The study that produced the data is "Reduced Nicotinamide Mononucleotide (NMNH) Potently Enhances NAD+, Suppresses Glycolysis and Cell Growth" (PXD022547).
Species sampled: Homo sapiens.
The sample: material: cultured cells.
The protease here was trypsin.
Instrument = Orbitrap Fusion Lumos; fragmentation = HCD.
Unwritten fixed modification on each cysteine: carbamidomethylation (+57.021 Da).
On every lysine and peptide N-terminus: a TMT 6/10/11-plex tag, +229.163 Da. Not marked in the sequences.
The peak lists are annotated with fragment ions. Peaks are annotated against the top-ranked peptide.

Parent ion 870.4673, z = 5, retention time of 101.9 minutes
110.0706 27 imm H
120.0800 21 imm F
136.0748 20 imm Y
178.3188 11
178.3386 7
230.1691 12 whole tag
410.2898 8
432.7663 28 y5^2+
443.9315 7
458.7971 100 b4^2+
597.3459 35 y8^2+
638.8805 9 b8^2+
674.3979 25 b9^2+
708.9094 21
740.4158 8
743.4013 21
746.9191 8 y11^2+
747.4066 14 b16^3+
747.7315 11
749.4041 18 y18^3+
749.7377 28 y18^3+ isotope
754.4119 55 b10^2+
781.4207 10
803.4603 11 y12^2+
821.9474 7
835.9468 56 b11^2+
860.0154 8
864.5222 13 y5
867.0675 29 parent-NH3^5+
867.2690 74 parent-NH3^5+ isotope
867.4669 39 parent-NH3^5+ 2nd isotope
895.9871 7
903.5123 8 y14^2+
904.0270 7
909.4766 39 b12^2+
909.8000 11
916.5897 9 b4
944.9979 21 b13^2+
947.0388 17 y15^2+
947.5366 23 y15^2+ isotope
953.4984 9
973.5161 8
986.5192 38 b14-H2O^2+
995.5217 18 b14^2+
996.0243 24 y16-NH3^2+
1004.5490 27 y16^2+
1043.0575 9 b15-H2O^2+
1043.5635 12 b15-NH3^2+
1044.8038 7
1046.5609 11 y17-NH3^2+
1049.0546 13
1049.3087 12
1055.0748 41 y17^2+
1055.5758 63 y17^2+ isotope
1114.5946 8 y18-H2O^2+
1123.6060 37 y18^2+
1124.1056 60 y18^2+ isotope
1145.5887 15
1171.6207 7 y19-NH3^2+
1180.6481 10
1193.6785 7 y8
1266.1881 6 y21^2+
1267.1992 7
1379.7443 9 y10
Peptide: TLKN[Deamidated]GTTTACYFATIHTDSSLLLADITDKFGQR (0.98)
Molecular formula: C184[13C]12H314N45[15N]3O60S | Mass error: -0.6 ppm | Matched intensity: 83% | Backbone bonds with an ion: 18 of 32 | Protein match: Guanine deaminase (GDA, Q9Y2T3) | Neutral mass: 4347.300 Da | Order not shown by the fragments: T1-N4, G5-T8, S20-L21, A24-D25, I26-D28, K29-R33